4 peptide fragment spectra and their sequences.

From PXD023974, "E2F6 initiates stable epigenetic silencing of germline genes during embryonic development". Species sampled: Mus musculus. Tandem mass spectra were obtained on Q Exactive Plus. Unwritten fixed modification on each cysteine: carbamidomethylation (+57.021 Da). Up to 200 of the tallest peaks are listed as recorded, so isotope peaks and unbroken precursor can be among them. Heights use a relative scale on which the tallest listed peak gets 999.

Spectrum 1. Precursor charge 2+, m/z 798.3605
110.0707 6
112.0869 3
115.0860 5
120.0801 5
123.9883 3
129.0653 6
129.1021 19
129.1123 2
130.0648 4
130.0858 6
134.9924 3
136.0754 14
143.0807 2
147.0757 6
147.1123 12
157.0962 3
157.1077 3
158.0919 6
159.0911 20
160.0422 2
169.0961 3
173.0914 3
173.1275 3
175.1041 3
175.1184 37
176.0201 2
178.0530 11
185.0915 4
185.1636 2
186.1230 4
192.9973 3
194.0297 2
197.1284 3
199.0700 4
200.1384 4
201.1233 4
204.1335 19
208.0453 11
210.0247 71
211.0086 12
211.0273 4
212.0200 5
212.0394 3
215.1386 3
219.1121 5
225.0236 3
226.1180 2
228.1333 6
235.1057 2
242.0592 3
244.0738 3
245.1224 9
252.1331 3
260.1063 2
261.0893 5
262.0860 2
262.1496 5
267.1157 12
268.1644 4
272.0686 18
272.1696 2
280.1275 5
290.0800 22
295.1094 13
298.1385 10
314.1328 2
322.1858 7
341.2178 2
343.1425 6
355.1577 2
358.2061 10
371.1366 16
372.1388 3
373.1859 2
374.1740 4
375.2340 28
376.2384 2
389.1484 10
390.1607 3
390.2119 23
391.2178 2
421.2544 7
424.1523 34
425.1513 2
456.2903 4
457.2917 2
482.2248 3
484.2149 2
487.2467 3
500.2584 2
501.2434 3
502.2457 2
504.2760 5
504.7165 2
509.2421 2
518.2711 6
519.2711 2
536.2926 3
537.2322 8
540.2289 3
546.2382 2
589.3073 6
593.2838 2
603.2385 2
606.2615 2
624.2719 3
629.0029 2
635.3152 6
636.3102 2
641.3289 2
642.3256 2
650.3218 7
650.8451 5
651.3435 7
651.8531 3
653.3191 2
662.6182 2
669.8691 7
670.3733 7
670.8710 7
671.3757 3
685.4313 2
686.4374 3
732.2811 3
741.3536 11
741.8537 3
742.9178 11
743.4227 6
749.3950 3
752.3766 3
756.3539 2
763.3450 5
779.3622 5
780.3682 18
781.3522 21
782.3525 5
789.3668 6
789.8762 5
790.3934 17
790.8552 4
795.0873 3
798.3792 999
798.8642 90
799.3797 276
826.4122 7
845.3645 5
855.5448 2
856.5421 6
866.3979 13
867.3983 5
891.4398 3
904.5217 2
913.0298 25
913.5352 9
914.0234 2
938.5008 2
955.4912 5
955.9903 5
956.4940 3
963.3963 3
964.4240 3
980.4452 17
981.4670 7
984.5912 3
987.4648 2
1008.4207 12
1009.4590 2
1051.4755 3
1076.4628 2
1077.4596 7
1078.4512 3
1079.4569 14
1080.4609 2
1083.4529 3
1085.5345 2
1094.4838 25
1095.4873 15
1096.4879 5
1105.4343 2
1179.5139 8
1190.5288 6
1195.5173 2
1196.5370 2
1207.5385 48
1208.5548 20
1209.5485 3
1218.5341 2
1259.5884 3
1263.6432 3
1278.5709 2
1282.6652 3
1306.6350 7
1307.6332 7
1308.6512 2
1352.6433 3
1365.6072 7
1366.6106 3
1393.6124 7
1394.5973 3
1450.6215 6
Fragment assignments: 175.1184 (y1) | 322.1858 (y2) | 421.2544 (y3) | 650.3218 (y5) | 779.3622 (y6) | 866.3979 (y7) | 980.4452 (y8) | 1094.4838 (y9) | 1306.6350 (y11) | 290.0800 (b2) | 389.1484 (b3) | 157.1077 (y1-H2O) | 158.0919 (y1-NH3) | 518.2711 (y4-H2O) | 1076.4628 (y9-H2O) | 1077.4596 (y9-NH3) | 272.0686 (b2-H2O) | 371.1366 (b3-H2O) | 262.0860 (a2) | 373.1859 (CVL internal) | 112.0869 (R-NH3 immonium) | 120.0801 (F immonium) | 129.1123 (R immonium) | 372.1388 (b3-H2O isotope) | 519.2711 (y4-H2O isotope) | 867.3983 (y7 isotope) | 1078.4512 (y9-NH3 isotope) | 1095.4873 (y9 isotope) | 1096.4879 (y9 2nd isotope) | 1307.6332 (y11 isotope) | 1308.6512 (y11 2nd isotope)
Top candidate: ECVLNNSENDVFR
How sure: secure, 99%
Not ruled out: n/a

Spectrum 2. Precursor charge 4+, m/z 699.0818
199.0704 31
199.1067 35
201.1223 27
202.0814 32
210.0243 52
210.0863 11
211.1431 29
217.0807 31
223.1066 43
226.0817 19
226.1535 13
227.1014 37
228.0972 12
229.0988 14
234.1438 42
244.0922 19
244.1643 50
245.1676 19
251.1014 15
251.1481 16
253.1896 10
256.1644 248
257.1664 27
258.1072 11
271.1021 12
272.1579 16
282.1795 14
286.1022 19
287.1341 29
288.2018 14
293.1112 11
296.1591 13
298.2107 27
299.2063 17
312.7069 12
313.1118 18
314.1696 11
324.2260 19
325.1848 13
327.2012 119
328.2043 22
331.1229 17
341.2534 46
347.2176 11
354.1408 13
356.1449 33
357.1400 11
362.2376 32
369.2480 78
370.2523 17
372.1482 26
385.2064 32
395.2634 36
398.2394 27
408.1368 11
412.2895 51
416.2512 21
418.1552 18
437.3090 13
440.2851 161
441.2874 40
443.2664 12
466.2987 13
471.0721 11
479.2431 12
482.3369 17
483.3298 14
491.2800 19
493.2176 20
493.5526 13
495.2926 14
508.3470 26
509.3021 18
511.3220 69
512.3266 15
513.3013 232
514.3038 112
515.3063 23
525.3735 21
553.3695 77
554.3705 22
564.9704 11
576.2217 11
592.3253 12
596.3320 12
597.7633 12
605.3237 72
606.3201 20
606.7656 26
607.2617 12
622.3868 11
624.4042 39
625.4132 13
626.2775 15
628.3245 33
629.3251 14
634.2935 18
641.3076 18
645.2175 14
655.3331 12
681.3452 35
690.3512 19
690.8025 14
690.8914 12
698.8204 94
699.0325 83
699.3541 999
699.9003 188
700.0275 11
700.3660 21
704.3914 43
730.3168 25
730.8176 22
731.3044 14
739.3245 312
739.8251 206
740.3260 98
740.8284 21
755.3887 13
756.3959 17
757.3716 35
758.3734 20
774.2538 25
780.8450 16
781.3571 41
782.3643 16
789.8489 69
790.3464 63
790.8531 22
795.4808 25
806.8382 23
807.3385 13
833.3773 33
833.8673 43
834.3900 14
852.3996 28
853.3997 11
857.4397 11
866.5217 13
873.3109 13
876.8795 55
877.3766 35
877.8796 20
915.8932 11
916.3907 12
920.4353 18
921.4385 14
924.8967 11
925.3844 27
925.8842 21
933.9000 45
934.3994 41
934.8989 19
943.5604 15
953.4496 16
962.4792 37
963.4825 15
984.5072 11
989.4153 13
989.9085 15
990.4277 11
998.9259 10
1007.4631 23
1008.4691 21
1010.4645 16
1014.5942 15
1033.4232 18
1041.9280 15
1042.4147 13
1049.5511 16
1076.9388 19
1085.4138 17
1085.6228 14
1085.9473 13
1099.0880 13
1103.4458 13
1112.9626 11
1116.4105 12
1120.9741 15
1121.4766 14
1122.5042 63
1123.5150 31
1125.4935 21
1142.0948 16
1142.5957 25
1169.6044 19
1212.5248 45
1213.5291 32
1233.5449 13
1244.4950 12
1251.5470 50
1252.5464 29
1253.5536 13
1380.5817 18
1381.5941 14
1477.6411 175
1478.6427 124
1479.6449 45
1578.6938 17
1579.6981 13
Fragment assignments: 234.1438 (y2) | 362.2376 (y3) | 491.2800 (y4) | 605.3237 (y5) | 704.3914 (y6) | 962.4792 (y8) | 1122.5042 (y9) | 1251.5470 (y10) | 626.2775 (y10++) | 1380.5817 (y11) | 690.8025 (y11++) | 1477.6411 (y12) | 739.3245 (y12++) | 493.2176 (y12+++) | 1578.6938 (y13) | 789.8489 (y13++) | 876.8795 (y15++) | 933.9000 (y16++) | 1041.9280 (y18++) | 1120.9741 (y20++) | 256.1644 (b3) | 369.2480 (b4) | 440.2851 (b5) | 553.3695 (b6) | 624.4042 (b7) | 1233.5449 (y10-H2O) | 730.3168 (y12-H2O++) | 780.8450 (y13-H2O++) | 924.8967 (y16-H2O++) | 925.3844 (y16-NH3++) | 989.4153 (y17-H2O++) | 1033.4232 (y18-NH3++) | 1076.9388 (y19-NH3++) | 341.2534 (a4) | 412.2895 (a5) | 525.3735 (a6) | 199.0704 (SE-H2O internal) | 199.1067 (TP internal) | 202.0814 (NS internal) | 217.0807 (SE internal) | 226.0817 (EN-H2O internal) | 227.1014 (PE internal) | 244.0922 (EN internal) | 272.1579 (LAS internal) | 298.2107 (LAL internal) | 313.1118 (SEN-H2O internal) | 327.2012 (AALA internal) | 331.1229 (SEN internal) | 356.1449 (PEE internal) | 418.1552 (SSEN internal) | 645.2175 (PEECE internal) | 774.2538 (PEECEE internal) | 257.1664 (b3 isotope) | 328.2043 (AALA internal isotope) | 370.2523 (b4 isotope) | 441.2874 (b5 isotope) | 493.5526 (y12+++ isotope) | 554.3705 (b6 isotope) | 606.3201 (y5 isotope) | 625.4132 (b7 isotope) | 730.8176 (y12-H2O++ isotope) | 739.8251 (y12++ isotope) | 740.3260 (y12++ 2nd isotope) | 740.8284 (y12++ 3rd isotope) | 790.3464 (y13++ isotope) | 790.8531 (y13++ 2nd isotope) | 877.3766 (y15++ isotope) | 877.8796 (y15++ 2nd isotope) | 925.8842 (y16-NH3++ isotope) | 934.3994 (y16++ isotope) | 934.8989 (y16++ 2nd isotope) | 963.4825 (y8 isotope) | 989.9085 (y17-H2O++ isotope) | 1042.4147 (y18++ isotope) | 1121.4766 (y20++ isotope) | 1123.5150 (y9 isotope) | 1252.5464 (y10 isotope) | 1253.5536 (y10 2nd isotope) | 1381.5941 (y11 isotope) | 1478.6427 (y12 isotope) | 1479.6449 (y12 2nd isotope) | 1579.6981 (y13 isotope)
Top candidate: LAALALASSENSSTPEECEEVNEKSK
How sure: secure, 99%
Not ruled out: n/a

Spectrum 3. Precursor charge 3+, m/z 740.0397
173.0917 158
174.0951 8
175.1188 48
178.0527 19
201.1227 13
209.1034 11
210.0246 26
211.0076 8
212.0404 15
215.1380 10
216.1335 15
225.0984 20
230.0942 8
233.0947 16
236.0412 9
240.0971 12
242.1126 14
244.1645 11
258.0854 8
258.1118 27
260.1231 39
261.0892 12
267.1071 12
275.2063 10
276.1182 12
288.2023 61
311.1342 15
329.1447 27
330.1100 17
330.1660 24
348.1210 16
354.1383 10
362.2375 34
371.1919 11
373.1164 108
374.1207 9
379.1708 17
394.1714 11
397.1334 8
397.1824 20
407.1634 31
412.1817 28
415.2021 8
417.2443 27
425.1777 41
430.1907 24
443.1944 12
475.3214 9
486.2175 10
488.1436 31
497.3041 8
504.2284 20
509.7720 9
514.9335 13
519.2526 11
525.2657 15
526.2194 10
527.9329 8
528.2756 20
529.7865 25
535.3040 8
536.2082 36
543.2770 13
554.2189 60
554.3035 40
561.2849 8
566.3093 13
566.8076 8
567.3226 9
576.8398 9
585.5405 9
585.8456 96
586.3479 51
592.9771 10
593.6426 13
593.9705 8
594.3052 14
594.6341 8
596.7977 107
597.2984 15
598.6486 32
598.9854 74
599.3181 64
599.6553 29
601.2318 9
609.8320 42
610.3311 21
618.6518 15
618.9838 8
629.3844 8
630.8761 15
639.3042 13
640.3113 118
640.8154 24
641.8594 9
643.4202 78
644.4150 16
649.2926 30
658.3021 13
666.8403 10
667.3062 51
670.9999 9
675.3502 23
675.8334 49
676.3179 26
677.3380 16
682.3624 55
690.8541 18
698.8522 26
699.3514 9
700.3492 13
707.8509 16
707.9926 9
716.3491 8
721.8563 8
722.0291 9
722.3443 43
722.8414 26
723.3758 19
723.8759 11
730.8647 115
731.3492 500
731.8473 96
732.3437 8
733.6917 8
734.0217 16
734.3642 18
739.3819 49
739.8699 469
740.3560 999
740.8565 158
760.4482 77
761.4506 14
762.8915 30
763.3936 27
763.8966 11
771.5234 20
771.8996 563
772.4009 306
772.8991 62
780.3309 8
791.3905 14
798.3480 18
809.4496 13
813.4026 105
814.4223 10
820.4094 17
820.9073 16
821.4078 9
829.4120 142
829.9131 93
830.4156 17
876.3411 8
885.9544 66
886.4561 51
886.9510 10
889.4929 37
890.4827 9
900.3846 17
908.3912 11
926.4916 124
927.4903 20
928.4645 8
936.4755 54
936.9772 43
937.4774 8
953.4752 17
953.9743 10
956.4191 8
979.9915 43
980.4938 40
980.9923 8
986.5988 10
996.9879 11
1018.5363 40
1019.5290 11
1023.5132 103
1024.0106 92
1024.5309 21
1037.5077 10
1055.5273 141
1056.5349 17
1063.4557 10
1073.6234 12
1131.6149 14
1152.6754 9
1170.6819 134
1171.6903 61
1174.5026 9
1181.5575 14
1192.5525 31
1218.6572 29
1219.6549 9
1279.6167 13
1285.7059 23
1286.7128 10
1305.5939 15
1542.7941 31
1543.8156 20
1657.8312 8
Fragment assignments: 275.2063 (y2) | 362.2375 (y3) | 475.3214 (y4) | 643.4202 (y6) | 986.5988 (y9) | 1073.6234 (y10) | 1170.6819 (y11) | 585.8456 (y11++) | 1285.7059 (y12) | 723.3758 (y13++) | 1542.7941 (y14) | 771.8996 (y14++) | 1657.8312 (y15) | 829.4120 (y15++) | 885.9544 (y16++) | 936.4755 (y17++) | 979.9915 (y18++) | 1023.5132 (y19++) | 173.0917 (b2) | 260.1231 (b3) | 561.2849 (b6) | 676.3179 (b7) | 1152.6754 (y11-H2O) | 576.8398 (y11-H2O++) | 762.8915 (y14-H2O++) | 820.4094 (y15-H2O++) | 242.1126 (b3-H2O) | 329.1447 (b4-H2O) | 430.1907 (b5-H2O) | 543.2770 (b6-H2O) | 658.3021 (b7-H2O) | 258.1118 (SST-H2O internal) | 276.1182 (SST internal) | 330.1660 (TLD internal) | 373.1164 (DPC internal) | 488.1436 (DPCD internal) | 497.3041 (PAISK internal) | 528.2756 (PSSQK internal) | 174.0951 (b2 isotope) | 374.1207 (DPC internal isotope) | 586.3479 (y11++ isotope) | 644.4150 (y6 isotope) | 723.8759 (y13++ isotope) | 763.3936 (y14-H2O++ isotope) | 763.8966 (y14-H2O++ 2nd isotope) | 772.4009 (y14++ isotope) | 772.8991 (y14++ 2nd isotope) | 820.9073 (y15-H2O++ isotope) | 821.4078 (y15-H2O++ 2nd isotope) | 829.9131 (y15++ isotope) | 830.4156 (y15++ 2nd isotope) | 886.4561 (y16++ isotope) | 886.9510 (y16++ 2nd isotope) | 936.9772 (y17++ isotope) | 937.4774 (y17++ 2nd isotope) | 980.4938 (y18++ isotope) | 980.9923 (y18++ 2nd isotope) | 1024.0106 (y19++ isotope) | 1171.6903 (y11 isotope) | 1286.7128 (y12 isotope) | 1543.8156 (y14 isotope)
Top candidate: TASSTLDPCDPSSQKPAISKK
How sure: secure, 99%
Not ruled out: n/a

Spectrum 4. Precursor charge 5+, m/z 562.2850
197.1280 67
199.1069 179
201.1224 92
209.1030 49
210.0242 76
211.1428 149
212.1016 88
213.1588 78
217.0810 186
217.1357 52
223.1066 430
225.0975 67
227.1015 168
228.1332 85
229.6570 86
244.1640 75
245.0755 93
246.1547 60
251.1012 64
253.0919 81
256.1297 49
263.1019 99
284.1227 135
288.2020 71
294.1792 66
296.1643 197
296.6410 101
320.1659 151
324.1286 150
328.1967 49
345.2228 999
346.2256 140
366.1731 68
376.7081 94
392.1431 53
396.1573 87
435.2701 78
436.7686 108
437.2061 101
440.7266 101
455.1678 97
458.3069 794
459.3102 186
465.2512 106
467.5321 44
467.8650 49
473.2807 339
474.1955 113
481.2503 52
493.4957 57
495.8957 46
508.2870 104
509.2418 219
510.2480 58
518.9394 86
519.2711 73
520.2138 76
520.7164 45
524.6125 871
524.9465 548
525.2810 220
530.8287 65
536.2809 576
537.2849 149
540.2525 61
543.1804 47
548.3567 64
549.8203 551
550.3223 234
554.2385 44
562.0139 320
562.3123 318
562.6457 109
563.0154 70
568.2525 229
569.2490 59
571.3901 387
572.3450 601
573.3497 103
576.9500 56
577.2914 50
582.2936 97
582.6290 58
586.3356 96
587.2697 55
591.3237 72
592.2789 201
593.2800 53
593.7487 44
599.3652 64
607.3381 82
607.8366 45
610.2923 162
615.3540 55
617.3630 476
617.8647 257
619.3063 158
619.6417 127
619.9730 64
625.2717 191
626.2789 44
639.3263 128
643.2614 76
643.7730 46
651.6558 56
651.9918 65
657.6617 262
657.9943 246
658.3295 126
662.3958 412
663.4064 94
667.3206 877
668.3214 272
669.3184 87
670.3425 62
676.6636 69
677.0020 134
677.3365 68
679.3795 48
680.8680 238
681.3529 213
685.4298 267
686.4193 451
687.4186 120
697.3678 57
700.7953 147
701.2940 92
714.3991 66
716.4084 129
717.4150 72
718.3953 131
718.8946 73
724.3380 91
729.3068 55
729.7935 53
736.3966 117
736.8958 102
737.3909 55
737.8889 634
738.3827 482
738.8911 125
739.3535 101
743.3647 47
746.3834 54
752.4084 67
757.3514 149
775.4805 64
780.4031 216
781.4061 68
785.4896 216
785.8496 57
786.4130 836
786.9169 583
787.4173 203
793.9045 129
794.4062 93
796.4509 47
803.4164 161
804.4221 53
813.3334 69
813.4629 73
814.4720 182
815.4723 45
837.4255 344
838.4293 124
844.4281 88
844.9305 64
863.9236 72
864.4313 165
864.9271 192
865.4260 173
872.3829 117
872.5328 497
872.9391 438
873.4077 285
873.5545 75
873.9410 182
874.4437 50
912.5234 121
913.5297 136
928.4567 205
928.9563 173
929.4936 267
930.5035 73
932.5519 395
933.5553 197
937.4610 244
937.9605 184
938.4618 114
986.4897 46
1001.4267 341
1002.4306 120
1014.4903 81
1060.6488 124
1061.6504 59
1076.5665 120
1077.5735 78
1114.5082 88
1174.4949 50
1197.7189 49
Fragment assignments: 288.2020 (y2) | 345.2228 (y3) | 458.3069 (y4) | 229.6570 (y4++) | 571.3901 (y5) | 686.4193 (y6) | 785.4896 (y7) | 932.5519 (y8) | 1060.6488 (y9) | 530.8287 (y9++) | 736.3966 (y12++) | 793.9045 (y13++) | 844.4281 (y14++) | 872.9391 (y15++) | 582.2936 (y15+++) | 937.4610 (y16++) | 657.6617 (y17+++) | 1014.4903 (y18++) | 676.6636 (y18+++) | 213.1588 (b2) | 536.2809 (b5) | 667.3206 (b6) | 780.4031 (b7) | 837.4255 (b8) | 864.4313 (y15-NH3++) | 928.4567 (y16-H2O++) | 508.2870 (a5) | 639.3263 (a6) | 752.4084 (a7) | 284.1227 (GPE internal) | 324.1286 (DHA internal) | 366.1731 (LDH internal) | 437.2061 (LDHA internal) | 455.1678 (DHAM internal) | 346.2256 (y3 isotope) | 459.3102 (y4 isotope) | 537.2849 (b5 isotope) | 582.6290 (y15+++ isotope) | 657.9943 (y17+++ isotope) | 658.3295 (y17+++ 2nd isotope) | 668.3214 (b6 isotope) | 669.3184 (b6 2nd isotope) | 677.0020 (y18+++ isotope) | 677.3365 (y18+++ 2nd isotope) | 687.4186 (y6 isotope) | 736.8958 (y12++ isotope) | 737.3909 (y12++ 2nd isotope) | 781.4061 (b7 isotope) | 794.4062 (y13++ isotope) | 838.4293 (b8 isotope) | 844.9305 (y14++ isotope) | 864.9271 (y15-NH3++ isotope) | 865.4260 (y15-NH3++ 2nd isotope) | 928.9563 (y16-H2O++ isotope) | 933.5553 (y8 isotope) | 937.9605 (y16++ isotope) | 938.4618 (y16++ 2nd isotope) | 1061.6504 (y9 isotope)
Top candidate: VLDHAMIGPEGTDNCHKFVDILGLR
How sure: secure, 99%
Not ruled out: n/a